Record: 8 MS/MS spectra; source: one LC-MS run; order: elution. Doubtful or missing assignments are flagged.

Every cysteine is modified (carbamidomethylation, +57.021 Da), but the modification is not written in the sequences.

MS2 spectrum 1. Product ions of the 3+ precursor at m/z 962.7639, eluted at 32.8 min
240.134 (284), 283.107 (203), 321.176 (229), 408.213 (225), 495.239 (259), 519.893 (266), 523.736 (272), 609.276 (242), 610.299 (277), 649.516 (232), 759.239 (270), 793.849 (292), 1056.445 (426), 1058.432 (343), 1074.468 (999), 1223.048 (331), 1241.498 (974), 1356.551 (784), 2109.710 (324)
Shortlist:
#1 M[Oxidation]YLHNDGNLVVEKDGEEMWNSSSSK picked at isotope +1 (0.90)
Bond coverage: 7 of 24
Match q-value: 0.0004
Species: Salmo salar
Precursor neutral mass: 2885.270 Da (M+1 peak)
Explained peaks:
- 283.107: a2
- 321.176: y3
- 408.213: y4
- 495.239: y5
- 609.276: y6
- 1056.445: b9-H2O
- 1074.468: b9
- 1223.048: y22-NH3(2+)
- 1241.498: y11
- 1356.551: y12

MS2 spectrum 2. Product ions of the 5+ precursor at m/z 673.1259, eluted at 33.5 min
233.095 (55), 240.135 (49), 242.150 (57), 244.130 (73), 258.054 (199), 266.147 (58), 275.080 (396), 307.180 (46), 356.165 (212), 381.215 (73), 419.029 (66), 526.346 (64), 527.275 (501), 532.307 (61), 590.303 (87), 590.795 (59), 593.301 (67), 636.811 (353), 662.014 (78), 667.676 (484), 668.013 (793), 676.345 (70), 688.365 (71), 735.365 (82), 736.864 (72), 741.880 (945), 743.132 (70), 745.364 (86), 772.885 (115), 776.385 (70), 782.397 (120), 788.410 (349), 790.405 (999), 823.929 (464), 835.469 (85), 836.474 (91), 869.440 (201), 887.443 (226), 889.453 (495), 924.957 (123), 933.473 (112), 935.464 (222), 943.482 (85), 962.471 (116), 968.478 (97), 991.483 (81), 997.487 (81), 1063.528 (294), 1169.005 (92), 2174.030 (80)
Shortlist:
#1 CNPSVGLICHNKDQGTPPICYNYEIRVR picked at isotope +1 (0.85)
#2 other (0.15)
Bond coverage: 7 of 27
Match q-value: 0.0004
Species: Salmo salar
Precursor neutral mass: 3360.593 Da (M+1 peak)
Explained peaks:
- 244.130: internal-KD
- 258.054: b2-NH3
- 275.080: b2
- 526.346: y4-NH3
- 527.275: y12(3+)
- 636.811: y9(2+)
- 741.880: y11(2+)
- 790.405: y12(2+)
- 835.469: y6
- 836.474: y6 isotope
- 869.440: y14(2+)
- 924.957: y15-NH3(2+)
- 933.473: y15(2+)

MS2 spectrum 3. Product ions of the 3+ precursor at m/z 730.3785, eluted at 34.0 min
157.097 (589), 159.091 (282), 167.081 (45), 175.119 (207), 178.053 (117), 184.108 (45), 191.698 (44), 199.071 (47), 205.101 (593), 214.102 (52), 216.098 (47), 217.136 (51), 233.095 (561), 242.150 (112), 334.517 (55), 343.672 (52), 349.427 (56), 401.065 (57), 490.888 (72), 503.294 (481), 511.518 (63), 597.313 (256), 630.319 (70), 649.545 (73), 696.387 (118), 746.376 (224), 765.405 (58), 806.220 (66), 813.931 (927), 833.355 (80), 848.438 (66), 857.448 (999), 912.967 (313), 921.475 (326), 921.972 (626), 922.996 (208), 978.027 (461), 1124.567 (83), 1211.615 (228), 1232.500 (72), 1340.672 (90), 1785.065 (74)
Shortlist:
#1 TMLQSPATVVRQEGADLQSR picked at isotope +2 (0.90)
Bond coverage: 8 of 19
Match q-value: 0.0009
Species: Salmo salar
Precursor neutral mass: 2188.114 Da (M+2 peak)
Explained peaks:
- 175.119: y1
- 205.101: a2
- 216.098: internal-QS
- 233.095: b2
- 242.150: internal-LQ
- 503.294: y4
- 746.376: y7
- 765.405: y14(2+)
- 813.931: y15(2+)
- 848.438: y16-H2O(2+)
- 857.448: y16(2+)
- 912.967: y17-NH3(2+)
- 921.475: y17(2+)
- 921.972: y17(2+) isotope
- 978.027: y18(2+)

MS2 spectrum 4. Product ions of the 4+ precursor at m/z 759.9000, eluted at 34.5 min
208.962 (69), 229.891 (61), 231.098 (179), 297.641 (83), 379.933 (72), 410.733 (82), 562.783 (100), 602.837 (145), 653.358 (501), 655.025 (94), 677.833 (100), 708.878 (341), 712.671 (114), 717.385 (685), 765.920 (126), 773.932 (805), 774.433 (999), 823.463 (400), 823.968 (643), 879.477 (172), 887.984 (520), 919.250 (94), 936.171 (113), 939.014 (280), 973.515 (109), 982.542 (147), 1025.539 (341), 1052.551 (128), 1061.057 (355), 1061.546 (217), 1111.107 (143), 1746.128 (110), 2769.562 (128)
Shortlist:
#1 TETLNQEVASSTEVLQTSKSEISEIRR picked at isotope +1 (0.85)
#2 TETLN[Deamidated]QEVASSTEVLQTSKSEISEIRR (0.05)
The extra dalton could be deamidation or an isotope peak.
Bond coverage: 10 of 26
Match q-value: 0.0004
Precursor neutral mass: 3035.571 Da (M+1 peak)
Explained peaks (top candidate):
- 231.098: b2
- 602.837: y10(2+)
- 653.358: y11(2+)
- 655.025: y17(3+)
- 708.878: y12-NH3(2+)
- 717.385: y12(2+)
- 773.932: y13(2+)
- 774.433: y13(2+) isotope
- 823.463: y14(2+)
- 823.968: y14(2+) isotope
- 879.477: y15-NH3(2+)
- 887.984: y15(2+)
- 973.515: y17-NH3(2+)
- 1025.539: y18(2+)
- 1052.551: y19-NH3(2+)
- 1061.057: y19(2+)

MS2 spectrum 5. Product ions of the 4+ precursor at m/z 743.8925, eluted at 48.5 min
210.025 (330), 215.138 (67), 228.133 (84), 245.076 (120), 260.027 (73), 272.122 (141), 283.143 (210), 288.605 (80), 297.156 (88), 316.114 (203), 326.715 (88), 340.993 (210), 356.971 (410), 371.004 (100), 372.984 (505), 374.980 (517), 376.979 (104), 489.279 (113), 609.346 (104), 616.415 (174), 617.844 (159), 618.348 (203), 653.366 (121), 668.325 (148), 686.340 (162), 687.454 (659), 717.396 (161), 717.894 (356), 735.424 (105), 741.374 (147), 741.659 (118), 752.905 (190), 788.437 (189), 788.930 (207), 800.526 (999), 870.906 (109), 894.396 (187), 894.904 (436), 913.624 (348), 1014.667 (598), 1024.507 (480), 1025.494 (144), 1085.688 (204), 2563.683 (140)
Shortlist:
#1 HLREGGLLTLSGAQAALTGTPGMLGYGMAK picked at isotope +1 (0.90)
Bond coverage: 8 of 29
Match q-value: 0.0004
Species: Salmo salar
Precursor neutral mass: 2971.541 Da (M+1 peak)
Explained peaks:
- 297.156: b5(2+)
- 489.279: b9(2+)
- 609.346: b12-NH3(2+)
- 617.844: b12(2+)
- 618.348: b12(2+) isotope
- 653.366: b13(2+)
- 717.396: b14(2+)
- 717.894: b14(2+) isotope
- 752.905: b15(2+)
- 788.437: b16(2+)
- 1024.507: y10

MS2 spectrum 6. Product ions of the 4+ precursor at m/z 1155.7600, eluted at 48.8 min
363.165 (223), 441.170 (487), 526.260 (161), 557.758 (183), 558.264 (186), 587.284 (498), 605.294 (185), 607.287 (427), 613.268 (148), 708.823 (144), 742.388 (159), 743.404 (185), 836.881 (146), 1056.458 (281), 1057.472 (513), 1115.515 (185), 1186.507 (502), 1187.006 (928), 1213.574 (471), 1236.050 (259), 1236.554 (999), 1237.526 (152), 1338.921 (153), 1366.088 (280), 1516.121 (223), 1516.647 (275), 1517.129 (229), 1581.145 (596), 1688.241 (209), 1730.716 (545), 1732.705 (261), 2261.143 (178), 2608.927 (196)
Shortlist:
#1 QFSLEPDNNISGGVEGEDCVVMESNTHAWSDVPCDFTYRR picked at isotope +2 (0.80)
#2 other (0.20)
Precursor neutral mass: 4619.011 Da (M+2 peak)
Explained peaks:
- 363.165: b3
- 441.170: internal-PDNN
- 557.758: y8(2+)
- 558.264: y13(3+)
- 587.284: b5-H2O
- 605.294: b5
- 607.287: y9(2+)
- 742.388: y5
- 836.881: y13(2+)
- 1056.458: y17(2+)
- 1186.507: y19(2+)
- 1187.006: y19(2+) isotope
- 1213.574: y9
- 1236.050: y20(2+)
- 1236.554: y20(2+) isotope
- 1516.121: y25(2+)
- 1730.716: y30(2+)

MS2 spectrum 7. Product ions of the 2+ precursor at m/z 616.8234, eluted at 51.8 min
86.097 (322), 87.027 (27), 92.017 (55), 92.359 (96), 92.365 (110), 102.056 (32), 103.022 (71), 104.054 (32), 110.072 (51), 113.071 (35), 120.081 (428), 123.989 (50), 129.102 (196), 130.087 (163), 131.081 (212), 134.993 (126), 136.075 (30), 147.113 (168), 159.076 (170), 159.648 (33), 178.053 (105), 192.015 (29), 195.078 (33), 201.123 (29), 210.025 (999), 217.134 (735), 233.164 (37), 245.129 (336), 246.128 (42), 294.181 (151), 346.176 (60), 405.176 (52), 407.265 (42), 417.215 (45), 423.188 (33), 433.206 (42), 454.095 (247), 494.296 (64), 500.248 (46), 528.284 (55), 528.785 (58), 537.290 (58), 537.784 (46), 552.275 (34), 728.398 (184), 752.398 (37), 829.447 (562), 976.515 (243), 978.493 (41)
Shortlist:
#1 ASPFTSFSLFK picked at isotope +1 (0.99)
Bond coverage: 8 of 10
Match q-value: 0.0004
Species: Salmo salar
Precursor neutral mass: 1231.632 Da (M+1 peak)
Explained peaks:
- 86.097: Imm-L/I
- 120.081: Imm-F
- 129.102: y1-H2O
- 130.087: y1-NH3
- 131.081: a2
- 147.113: y1
- 159.076: b2
- 201.123: internal-SL
- 217.134: internal-PF-CO
- 245.129: internal-PF
- 294.181: y2
- 346.176: internal-PFT
- 407.265: y3
- 423.188: internal-TSFS
- 433.206: internal-SPFT
- 494.296: y4
- 528.284: y9-H2O(2+)
- 528.785: y9-H2O(2+) isotope
- 537.290: y9(2+)
- 728.398: y6
- 829.447: y7
- 976.515: y8

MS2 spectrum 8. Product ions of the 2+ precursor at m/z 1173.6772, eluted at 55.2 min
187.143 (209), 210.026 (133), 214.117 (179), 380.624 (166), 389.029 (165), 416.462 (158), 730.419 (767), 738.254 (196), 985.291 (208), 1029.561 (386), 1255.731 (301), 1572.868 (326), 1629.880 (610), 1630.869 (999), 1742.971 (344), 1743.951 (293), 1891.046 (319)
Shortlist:
#1 TIKLFLGTSELLLADGTAQVVR picked at isotope +1 (0.90)
Bond coverage: 6 of 21
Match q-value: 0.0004
Species: Salmo salar
Precursor neutral mass: 2345.340 Da (M+1 peak)
Explained peaks:
- 187.143: a2
- 730.419: y7
- 1029.561: y10
- 1255.731: y12
- 1572.868: y15
- 1629.880: y16
- 1630.869: y16 isotope
- 1742.971: y17

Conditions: Source species: Salmo salar. Recorded for this sample: material: skin mucus; time: 7 weeks of feeding. The peptides result from digestion with trypsin. Which instrument and fragmentation? Q Exactive and HCD.